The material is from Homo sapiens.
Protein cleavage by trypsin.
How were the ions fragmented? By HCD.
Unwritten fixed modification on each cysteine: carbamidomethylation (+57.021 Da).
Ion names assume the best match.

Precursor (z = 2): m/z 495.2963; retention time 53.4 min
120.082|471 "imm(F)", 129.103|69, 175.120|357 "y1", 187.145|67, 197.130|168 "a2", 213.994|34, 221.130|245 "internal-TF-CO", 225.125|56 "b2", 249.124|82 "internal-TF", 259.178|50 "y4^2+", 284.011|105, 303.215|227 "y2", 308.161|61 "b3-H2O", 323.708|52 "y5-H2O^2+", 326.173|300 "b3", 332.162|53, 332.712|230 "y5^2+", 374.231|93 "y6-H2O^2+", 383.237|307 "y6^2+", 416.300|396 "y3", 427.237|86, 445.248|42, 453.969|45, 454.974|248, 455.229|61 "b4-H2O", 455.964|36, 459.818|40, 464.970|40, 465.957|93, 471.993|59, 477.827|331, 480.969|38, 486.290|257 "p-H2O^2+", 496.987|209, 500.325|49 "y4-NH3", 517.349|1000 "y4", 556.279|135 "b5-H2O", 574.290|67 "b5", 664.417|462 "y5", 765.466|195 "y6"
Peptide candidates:
1) (pyro)-QLTFTLKR (firm, 99%)
PTMs: cyclisation to pyroglutamate on the N-terminus | Precursor error: +7.6 ppm | Bonds covered: 6 of 7 | Protein: Nucleolar protein 10 (NOL10, Q9BSC4) | Order not fixed by the main ion series: Q1-L2